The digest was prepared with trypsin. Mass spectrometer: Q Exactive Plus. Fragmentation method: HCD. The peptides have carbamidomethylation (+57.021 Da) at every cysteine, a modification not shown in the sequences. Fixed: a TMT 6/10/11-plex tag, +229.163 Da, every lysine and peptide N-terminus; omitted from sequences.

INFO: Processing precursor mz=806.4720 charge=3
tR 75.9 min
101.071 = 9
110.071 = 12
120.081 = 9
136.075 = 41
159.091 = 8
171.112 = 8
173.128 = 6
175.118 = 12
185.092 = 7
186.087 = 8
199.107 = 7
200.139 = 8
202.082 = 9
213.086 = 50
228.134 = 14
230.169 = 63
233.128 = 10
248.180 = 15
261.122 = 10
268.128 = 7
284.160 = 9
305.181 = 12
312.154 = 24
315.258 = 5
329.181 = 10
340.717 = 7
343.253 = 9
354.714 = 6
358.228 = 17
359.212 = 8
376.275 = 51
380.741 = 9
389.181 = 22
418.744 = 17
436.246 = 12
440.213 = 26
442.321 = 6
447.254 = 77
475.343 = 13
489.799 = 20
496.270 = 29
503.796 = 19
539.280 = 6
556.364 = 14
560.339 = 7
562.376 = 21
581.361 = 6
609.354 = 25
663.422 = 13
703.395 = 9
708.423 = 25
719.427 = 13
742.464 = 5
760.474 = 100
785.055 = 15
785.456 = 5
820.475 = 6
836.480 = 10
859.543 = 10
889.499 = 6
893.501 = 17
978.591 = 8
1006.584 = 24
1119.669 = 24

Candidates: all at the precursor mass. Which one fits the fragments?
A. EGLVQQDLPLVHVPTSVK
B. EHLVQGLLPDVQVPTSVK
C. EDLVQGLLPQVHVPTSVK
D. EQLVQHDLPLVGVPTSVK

EHLVQGLLPDVQVPTSVK, option B. Matched ions (b and y): 8 for A, 21 for B, 8 for C and 8 for D.

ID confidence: confident, 99%
Peak annotations: 101.07: imm Q, 110.07: imm H, 171.11: int GL, 185.09: int PD-CO, 186.09: int QG, 199.11: int PT, 200.14: int VQ-CO, 213.09: int PD, 228.13: int VQ, 230.17: tag ion, 305.18: b3++, 312.15: int PDV, 354.71: b4++, 359.21: b1, 376.28: y1, 380.74: y5++, 418.74: b5++, 440.21: int PDVQ, 447.25: b6++, 475.34: y2, 496.27: b2, 503.80: b7++, 539.28: int PDVQV, 560.34: b8++, 562.38: y3, 581.36: a3, 609.35: b3, 663.42: y4, 708.42: b4, 742.46: y5-H2O, 760.47: y5, 820.48: b13-H2O++, 836.48: b5, 859.54: y6, 893.50: b6, 978.59: a7, 1006.58: b7, 1119.67: b8